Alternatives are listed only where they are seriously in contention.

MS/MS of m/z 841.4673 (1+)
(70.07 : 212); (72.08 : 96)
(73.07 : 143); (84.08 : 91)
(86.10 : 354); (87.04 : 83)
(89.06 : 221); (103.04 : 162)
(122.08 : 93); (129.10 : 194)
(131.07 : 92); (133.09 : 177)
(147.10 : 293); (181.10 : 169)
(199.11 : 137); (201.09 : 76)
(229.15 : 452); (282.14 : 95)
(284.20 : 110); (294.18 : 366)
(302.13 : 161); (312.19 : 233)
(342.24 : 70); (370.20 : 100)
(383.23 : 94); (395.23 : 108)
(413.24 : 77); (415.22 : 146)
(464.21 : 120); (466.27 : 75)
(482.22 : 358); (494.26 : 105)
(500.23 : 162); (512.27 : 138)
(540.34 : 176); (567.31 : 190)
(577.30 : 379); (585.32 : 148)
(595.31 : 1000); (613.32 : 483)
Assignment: AETPTIPL 0.99
Mods: none | Molecular formula: C38H64N8O13 | Calculated mass: 840.4593 Da | Precursor error: +0.9 ppm | Matched intensity: 58% | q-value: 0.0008 | Source protein: MICOS complex subunit MIC60 (IMMT, Q16891) | Residues: 585-592 | Measured neutral mass: 840.460 Da | Order taken from the database: A1-E2, P4-T5, P7-L8
Peak annotations: 70.07 imm. P | 86.10 imm. L/I | 181.10 int(TP-18) | 199.11 int(TP) | 201.09 b2 | 229.15 y2 | 294.18 int(PTI-18) | 302.13 b3 | 312.19 int(PTI) | 342.24 y3 | 413.24 int(TPTI) | 482.22 b5-18 | 500.23 b5 | 540.34 y5 | 585.32 a6 | 595.31 b6-18 | 613.32 b6

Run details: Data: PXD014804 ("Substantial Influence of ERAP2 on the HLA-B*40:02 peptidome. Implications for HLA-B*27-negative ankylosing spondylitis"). The biological material was derived from Homo sapiens. Sample conditions: strain: HMy2.C1R transfected with HLA-B*40:02; material: B lymphoblastoid cells; extract: HLA class I-bound peptides (W6/32 immunoaffinity, acid elution). The peptides under study were measured in the absence of a protease digestion step. Instrument: Q Exactive (fragmentation by HCD).